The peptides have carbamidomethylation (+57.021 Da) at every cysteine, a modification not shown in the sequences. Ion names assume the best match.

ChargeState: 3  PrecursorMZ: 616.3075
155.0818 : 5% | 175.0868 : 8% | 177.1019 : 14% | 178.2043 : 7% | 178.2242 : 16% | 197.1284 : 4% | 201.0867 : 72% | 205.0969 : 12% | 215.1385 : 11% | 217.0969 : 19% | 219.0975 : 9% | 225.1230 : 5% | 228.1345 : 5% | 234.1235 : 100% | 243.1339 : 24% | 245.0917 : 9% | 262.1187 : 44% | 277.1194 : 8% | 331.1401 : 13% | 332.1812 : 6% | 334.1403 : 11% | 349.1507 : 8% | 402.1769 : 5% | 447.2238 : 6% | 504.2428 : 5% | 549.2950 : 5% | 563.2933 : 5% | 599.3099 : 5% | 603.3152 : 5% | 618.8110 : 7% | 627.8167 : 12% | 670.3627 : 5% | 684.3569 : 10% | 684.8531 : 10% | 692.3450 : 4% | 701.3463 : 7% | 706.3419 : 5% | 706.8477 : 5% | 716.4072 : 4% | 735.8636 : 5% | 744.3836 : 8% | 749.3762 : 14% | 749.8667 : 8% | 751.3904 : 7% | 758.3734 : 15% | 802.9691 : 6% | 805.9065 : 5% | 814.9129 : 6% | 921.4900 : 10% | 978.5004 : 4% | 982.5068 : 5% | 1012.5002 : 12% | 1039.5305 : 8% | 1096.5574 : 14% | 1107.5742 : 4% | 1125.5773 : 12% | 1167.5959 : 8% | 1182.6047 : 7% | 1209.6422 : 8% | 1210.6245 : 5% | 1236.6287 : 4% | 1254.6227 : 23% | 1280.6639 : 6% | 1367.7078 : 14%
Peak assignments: y2 +EA = 219.10; y3 +L = 332.18; b2 +NF = 262.12; b3 +S = 349.15; b9 = 1012.50; b11 +GL = 1182.60; b14++ +GFE = 758.37; b15++ +L = 814.91; y2-H2O = 201.09; b2-NH3 = 245.09; b3-H2O = 331.14; b4-H2O = 402.18; b15-H2O++ = 805.91; a2 = 234.12; internal GF-CO = 177.10; internal GF = 205.10; internal EL-CO = 215.14; internal EL-H2O = 225.12; internal GLG = 228.13; internal EL = 243.13; internal FE = 277.12; internal GFE = 334.14; internal LGFE = 447.22
First choice: NFSAGGHK(gg)VGLGFELEA (0.90)
Mods: a diglycine remnant of ubiquitin on K8 | Precursor error: -0.2 ppm | Cleavages seen: 6 of 16

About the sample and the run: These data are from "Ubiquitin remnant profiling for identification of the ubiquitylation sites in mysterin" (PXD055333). Sample source (organism): Homo sapiens. HEK293T lysates trypsin-digested; K-ε-GG ubiquitin remnant peptides enriched (PTMScan kit); EASY-nLC 1200 C18 120-min gradient; Orbitrap Fusion Lumos DDA, HCD 30%. Sample details: strain: HEK293T; material: cells; genotype: mysterin RING finger and ATPase mutant (H4014N/K2426A/K2775A) overexpression; extract: K-ε-GG ubiquitin remnant peptide enrichment. The enzyme used for digestion was trypsin. Instrument = Orbitrap Fusion Lumos; fragmentation = HCD.